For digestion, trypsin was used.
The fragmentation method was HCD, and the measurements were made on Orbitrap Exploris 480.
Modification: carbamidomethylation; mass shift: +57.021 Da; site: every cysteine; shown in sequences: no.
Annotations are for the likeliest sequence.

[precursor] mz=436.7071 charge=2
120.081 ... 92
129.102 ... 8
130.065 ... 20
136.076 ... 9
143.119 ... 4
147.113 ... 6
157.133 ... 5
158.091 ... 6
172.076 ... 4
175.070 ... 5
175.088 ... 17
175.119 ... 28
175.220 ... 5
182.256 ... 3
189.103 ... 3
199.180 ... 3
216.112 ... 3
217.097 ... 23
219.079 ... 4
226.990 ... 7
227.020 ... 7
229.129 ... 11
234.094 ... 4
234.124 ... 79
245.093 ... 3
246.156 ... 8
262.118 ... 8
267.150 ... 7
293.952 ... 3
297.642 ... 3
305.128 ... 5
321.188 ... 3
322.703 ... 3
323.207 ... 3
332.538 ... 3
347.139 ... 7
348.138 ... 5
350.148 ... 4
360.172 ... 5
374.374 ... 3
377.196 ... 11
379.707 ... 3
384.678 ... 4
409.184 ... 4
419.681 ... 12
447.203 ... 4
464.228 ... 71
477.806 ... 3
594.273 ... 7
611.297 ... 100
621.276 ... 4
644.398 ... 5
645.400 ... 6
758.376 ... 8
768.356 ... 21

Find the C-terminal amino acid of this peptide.
Arginine (R)

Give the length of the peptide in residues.
7 residues long.

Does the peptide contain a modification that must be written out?
No modifications to list.

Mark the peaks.
y_1 = 175.119, y_2 = 246.156, y_3 = 377.196, y_4 = 464.228, y_5 = 611.297, b_2 = 262.118, b_3 = 409.184, y_1-NH3 = 158.091, y_2-NH3 = 229.129, y_3-NH3 = 360.172, y_4-NH3 = 447.203, y_5-NH3 = 594.273, y_5-NH3^2 = 297.642, b_2-NH3 = 245.093, a_2 = 234.124, int(SM) = 219.079, imm. F = 120.081

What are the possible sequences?
NFFSMAR
How sure: firm